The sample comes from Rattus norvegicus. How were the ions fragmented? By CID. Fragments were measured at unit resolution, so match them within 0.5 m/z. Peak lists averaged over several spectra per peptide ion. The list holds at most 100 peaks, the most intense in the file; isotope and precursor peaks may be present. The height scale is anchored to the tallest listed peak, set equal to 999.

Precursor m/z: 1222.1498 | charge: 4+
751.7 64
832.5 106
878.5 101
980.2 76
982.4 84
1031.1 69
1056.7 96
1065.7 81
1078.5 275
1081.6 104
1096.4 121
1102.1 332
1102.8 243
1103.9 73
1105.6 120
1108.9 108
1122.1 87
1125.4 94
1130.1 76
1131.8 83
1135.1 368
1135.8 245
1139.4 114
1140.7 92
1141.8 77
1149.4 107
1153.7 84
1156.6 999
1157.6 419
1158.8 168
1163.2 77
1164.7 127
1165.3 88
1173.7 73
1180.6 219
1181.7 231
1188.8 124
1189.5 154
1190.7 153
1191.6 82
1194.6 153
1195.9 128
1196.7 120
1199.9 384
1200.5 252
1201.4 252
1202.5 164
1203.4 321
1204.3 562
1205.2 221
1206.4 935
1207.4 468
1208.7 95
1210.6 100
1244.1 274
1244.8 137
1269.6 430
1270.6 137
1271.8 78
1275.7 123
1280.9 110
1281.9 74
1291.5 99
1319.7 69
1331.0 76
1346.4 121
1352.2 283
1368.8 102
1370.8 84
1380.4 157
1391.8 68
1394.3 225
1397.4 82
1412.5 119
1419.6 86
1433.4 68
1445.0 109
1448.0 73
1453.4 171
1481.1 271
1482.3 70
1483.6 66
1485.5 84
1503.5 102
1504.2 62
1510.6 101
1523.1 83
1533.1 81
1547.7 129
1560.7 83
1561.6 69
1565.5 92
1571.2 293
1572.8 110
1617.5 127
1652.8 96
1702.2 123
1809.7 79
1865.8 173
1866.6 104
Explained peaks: 832.5 y7, 1156.6 y10 +PNL, 1269.6 y11 +I, 1368.8 y12 +V, 1056.7 b9, 1153.7 b10 +P, 1504.2 b26++, 1560.7 b27++ +N, 1617.5 b28++ +L, 1865.8 b33++, 1652.8 y15 or b29++, 1157.6 y10 isotope, 1270.6 y11 isotope
ID: LTPLQFENIPVLYETEVAENHLNEIVNLAVNVIPNLSLWEAAR
Match confidence: 0.90
Elemental formula: C223H350N56O67
Calculated mass: 4884.5702 Da
Share of listed intensity explained: 18%
Bonds covered: 9 of 42